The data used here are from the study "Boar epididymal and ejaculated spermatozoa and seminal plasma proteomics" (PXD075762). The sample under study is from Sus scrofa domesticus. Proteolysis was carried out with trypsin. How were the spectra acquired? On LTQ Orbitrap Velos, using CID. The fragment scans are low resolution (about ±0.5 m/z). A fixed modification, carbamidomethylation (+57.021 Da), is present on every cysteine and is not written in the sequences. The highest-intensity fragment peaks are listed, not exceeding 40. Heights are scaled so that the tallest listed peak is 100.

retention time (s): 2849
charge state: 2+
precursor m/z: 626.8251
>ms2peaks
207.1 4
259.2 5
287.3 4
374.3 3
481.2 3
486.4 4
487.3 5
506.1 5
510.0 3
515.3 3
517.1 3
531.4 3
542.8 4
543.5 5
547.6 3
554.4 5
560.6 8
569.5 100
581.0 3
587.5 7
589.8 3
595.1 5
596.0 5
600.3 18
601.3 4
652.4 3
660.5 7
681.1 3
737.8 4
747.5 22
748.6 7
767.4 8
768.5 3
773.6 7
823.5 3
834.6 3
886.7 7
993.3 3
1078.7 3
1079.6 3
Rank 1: DSFRFGGPLTR
Confidence in the match: 0.99
Lower-ranked matches: none
Molecular formula: C56H85N17O16
Calculated monoisotopic mass: 1251.6360 Da
Precursor error: -0.3 ppm
Backbone bonds with an ion: 6 of 10
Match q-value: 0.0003
Precursor neutral mass: 1251.636 Da
Order not shown by the fragments: S2-R4, P8-T10
Matched peaks: y10²⁺ = 569.5, y7 = 747.5, y6 = 600.3, y10-H2O²⁺ = 560.6, b7 = 767.4, y8-NH3 = 886.7, y7 M+1 = 748.6, y5 = 543.5, b4 = 506.1, y2-NH3 = 259.2, y4 = 486.4, y6 M+1 = 601.3, y7²⁺ = 374.3, b10 = 1078.7, b7 M+1 = 768.5